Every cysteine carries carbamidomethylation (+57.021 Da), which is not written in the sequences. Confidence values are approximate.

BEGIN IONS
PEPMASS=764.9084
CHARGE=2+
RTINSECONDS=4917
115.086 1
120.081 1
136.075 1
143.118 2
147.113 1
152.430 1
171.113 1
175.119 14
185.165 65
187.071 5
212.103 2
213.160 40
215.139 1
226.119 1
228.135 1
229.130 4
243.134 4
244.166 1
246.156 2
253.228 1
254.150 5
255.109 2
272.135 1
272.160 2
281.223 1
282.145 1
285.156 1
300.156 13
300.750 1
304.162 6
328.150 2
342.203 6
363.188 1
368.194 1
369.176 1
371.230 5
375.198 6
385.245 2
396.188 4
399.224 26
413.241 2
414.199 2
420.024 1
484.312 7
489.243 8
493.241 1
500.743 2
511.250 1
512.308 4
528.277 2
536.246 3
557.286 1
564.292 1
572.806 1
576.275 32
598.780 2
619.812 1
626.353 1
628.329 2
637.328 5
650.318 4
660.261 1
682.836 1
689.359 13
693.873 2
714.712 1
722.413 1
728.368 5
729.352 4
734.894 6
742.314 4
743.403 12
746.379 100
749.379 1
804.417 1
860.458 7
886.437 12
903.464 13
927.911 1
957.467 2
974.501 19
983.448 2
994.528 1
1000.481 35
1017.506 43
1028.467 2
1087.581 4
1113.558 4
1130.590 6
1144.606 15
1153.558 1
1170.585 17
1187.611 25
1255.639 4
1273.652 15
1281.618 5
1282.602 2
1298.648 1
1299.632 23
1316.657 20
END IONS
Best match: VIEGINR(+0.98)GLSNAER (almost certain, 99%)
PTMs: citrullination on R7
Monoisotopic mass: 1527.8005 Da
Precursor mass error: +1.1 ppm
Matched intensity: 77%
Bonds covered: 12 of 13
From protein: Suprabasin (SBSN, Q6UWP8)
Location: 32-45
Taxon: Homo sapiens
Precursor neutral mass: 1527.802 Da
Peaks accounted for:
y7 746.38
a2 185.17
y9 1017.51
b2 213.16
y9-NH3 1000.48
y5 576.28
b4 399.22
y11 1187.61
y12-NH3 1299.63
y12 1316.66
y11-NH3 1170.59
y1 175.12
y6 689.36
IEG internal 300.16
y8 903.46
y8-NH3 886.44
y4 489.24
a5 484.31
y3 375.20
b3 342.20
y10 1130.59
y2 304.16
EG internal 187.07
y7-H2O 728.37
a4 371.23
y10-NH3 1113.56
IE internal 243.13
y12-NH3++ 650.32
b5 512.31
y7-NH3 729.35
y9-NH3++ 500.74
EGIN internal 414.20
IEGI internal 413.24
GI-CO internal 143.12
IE-CO internal 215.14
NR(+0.98) internal 272.14
b6 626.35
IN internal 228.14
IEG-H2O internal 282.15
y12-H2O 1298.65
GI internal 171.11
GIN internal 285.16
y10-NH3++ 557.29

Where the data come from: Origin (species): Homo sapiens. Experimental condition: material: stimulated saliva; extract: LysC and trypsin digest; method: nano-LC C18 reversed phase, Q Exactive HF, top12 DDA HCD. Protease: trypsin. The fragments were produced by HCD.